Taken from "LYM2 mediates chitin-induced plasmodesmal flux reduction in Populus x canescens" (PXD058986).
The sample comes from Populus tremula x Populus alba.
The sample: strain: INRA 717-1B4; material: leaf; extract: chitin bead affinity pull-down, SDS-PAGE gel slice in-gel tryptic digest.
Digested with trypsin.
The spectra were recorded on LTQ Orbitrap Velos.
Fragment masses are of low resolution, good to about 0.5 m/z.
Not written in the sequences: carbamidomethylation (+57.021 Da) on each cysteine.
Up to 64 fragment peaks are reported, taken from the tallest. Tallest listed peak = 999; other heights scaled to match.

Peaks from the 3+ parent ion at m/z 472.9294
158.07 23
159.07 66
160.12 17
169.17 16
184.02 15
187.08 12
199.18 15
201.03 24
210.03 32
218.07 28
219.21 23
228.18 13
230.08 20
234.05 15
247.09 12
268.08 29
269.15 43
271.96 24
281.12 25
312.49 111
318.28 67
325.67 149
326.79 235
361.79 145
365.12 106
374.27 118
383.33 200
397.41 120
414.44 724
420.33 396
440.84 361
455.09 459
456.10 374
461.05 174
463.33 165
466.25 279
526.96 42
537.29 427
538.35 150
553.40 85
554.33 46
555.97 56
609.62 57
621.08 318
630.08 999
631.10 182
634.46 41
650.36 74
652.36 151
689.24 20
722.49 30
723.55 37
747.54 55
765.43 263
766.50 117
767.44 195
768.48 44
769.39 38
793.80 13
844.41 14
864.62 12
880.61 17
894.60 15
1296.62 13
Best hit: ASPLSPVDLATFAK
P(correct): 0.99
Next best: nothing close
Modified residues: none
Elemental formula: C65H105N15O20
Backbone bonds with an ion: 8 of 13
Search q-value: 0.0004
Neutral mass: 1415.766 Da
Interpreted peaks: 218.07 -> y2, 365.12 -> y3, 466.25 -> y4, 537.29 -> y5, 269.15 -> y5^2+, 650.36 -> y6, 325.67 -> y6^2+, 765.43 -> y7, 383.33 -> y7^2+, 630.08 -> y12^2+, 159.07 -> b2, 553.40 -> b6, 652.36 -> b7, 326.79 -> b7^2+, 767.44 -> b8, 440.84 -> b9^2+, 526.96 -> b11^2+, 201.03 -> y2-NH3, 374.27 -> y7-H2O^2+, 621.08 -> y12-H2O^2+, 538.35 -> y5 isotope, 766.50 -> y7 isotope, 768.48 -> b8 isotope